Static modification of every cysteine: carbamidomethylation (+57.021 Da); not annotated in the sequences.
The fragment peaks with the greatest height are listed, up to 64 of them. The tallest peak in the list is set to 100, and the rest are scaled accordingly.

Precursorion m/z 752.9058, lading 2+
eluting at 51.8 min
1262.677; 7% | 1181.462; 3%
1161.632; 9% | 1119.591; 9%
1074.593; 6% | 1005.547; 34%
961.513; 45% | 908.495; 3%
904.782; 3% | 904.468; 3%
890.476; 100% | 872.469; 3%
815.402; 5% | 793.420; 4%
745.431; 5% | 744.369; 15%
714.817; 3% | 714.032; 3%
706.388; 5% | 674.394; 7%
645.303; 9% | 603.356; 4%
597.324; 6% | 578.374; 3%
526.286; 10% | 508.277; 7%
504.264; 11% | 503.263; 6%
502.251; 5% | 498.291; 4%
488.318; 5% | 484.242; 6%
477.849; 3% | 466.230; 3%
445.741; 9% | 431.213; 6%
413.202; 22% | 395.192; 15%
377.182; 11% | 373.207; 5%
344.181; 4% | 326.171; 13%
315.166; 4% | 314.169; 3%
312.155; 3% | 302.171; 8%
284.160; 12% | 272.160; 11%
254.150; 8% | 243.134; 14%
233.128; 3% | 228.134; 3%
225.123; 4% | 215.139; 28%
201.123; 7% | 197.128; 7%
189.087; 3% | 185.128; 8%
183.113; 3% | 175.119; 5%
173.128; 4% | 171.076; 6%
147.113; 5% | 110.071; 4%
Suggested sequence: EITSLAPSSMK[GG]VK 98%
Precursor mass error: +0.2 ppm; Intensity explained: 68%
Ions assigned: 147.11 -> y1, 171.08 -> internal TS-H2O, 173.13 -> internal SL-CO, 183.11 -> internal SL-H2O, 185.13 -> internal LA, 189.09 -> internal TS, 201.12 -> internal SL, 215.14 -> a2, 225.12 -> b2-H2O, 243.13 -> b2, 254.15 -> internal SLA-H2O, 272.16 -> internal SLA, 284.16 -> internal ITS-H2O, 302.17 -> internal ITS, 326.17 -> b3-H2O, 344.18 -> b3, 373.21 -> internal TSLA, 413.20 -> b4-H2O, 431.21 -> b4, 445.74 -> y7 2+, 488.32 -> y3, 526.29 -> b5-H2O, 597.32 -> b6-H2O, 645.30 -> internal PSSMK[GG], 706.39 -> y5, 744.37 -> internal PSSMK[GG]V, 793.42 -> y6, 872.47 -> y7-H2O, 890.48 -> y7, 961.51 -> y8, 1074.59 -> y9, 1161.63 -> y10, 1262.68 -> y11

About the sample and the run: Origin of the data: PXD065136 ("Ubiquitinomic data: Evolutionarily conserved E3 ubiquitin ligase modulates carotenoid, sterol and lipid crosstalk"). Species of origin: Phaffia rhodozyma. Proteins were extracted from 12 h cultures in urea buffer, alkylated with iodoacetamide, digested with trypsin and desalted on C18. K-ε-GG peptides were enriched by antibody. Analysis used nanoLC C18 on a Q Exactive HF-X in positive mode, DDA top20 with HCD. The sample: strain: CBS 6938; genotype: wild type; material: cells; time: 12 h culture; extract: K-ε-GG ubiquitin remnant peptide enrichment. enzyme=trypsin. The mass spectrometer used was Q Exactive HF-X, with HCD as the fragmentation method.